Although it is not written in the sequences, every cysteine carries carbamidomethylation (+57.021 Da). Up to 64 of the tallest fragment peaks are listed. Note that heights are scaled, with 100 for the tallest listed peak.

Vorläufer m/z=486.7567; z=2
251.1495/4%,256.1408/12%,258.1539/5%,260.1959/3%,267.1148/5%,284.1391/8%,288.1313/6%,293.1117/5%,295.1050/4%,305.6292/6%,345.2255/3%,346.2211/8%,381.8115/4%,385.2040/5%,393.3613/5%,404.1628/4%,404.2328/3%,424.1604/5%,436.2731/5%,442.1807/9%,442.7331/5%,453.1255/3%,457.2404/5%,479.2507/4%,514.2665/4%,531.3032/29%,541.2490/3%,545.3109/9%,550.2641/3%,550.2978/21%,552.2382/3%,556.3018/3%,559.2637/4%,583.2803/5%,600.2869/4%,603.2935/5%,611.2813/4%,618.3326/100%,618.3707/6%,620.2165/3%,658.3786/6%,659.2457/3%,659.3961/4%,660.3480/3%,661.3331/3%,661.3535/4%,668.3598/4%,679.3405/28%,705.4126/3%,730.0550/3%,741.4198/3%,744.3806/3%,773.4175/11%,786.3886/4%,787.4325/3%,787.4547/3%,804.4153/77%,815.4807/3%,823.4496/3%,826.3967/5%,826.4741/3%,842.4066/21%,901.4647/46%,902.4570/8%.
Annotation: [(345.2255, "y3 +VAR"), (531.3032, "y4 +W"), (618.3326, "y5 +S"), (804.4153, "y6 +W"), (901.4647, "y7 +P"), (284.1391, "internal PW"), (559.2637, "internal WSWV")]
First choice: APWSWVAR (prob. 99%)
Formula: C47H65N13O10 | Theoretical neutral mass: 971.4977 Da | Error: +1.1 ppm | Bond coverage: 5 of 7 | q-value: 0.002 | Protein: Thioesterase (CCNA_02592, A0A0H3CAX7) | Protein positions: 56-63 | Taxon: Caulobacter vibrioides | Neutral mass: 971.499 Da | Order taken from the database: V6-R8

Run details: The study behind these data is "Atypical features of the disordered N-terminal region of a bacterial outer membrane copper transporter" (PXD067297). Species sampled: Caulobacter vibrioides NA1000. Conditions of this sample: strain: NA1000; medium: PYE. The digesting enzyme was trypsin. Run on timsTOF Pro.